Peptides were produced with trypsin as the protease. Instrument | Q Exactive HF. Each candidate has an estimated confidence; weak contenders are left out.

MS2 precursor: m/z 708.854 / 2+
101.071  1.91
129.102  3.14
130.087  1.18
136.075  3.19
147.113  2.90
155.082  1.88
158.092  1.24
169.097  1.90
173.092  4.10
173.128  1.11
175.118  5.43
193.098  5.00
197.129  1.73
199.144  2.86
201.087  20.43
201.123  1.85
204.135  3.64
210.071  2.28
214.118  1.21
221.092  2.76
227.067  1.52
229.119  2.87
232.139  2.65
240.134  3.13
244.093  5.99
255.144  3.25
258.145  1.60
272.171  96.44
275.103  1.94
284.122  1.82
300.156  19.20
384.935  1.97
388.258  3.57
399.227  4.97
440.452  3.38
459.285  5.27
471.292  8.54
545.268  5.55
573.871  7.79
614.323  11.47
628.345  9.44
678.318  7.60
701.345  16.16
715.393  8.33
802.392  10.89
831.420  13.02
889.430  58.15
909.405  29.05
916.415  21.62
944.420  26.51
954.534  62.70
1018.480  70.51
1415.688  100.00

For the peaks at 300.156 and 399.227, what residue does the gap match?
Between the peaks lies a gap of 99.071, matching valine (V), for which the residue mass is 99.068.

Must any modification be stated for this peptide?
No reportable modification.

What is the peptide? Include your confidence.
AEVVESTSGGLDPR 99%

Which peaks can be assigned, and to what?
158.092: y1-NH3 | 173.092: a2 | 175.118: y1 | 199.144: int. VV | 201.087: b2 | 201.123: int. EV-CO | 229.119: int. EV | 255.144: y2-NH3 | 272.171: y2 | 300.156: b3 | 399.227: b4 | 614.323: y6 | 701.345: y7 | 802.392: y8 | 889.430: y9 | 1018.480: y10

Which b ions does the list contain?
b2, b3 and b4.

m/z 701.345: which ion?
Peak m/z 701.345 -> y7: the last 7 residues (SGGLDPR), charge 1+.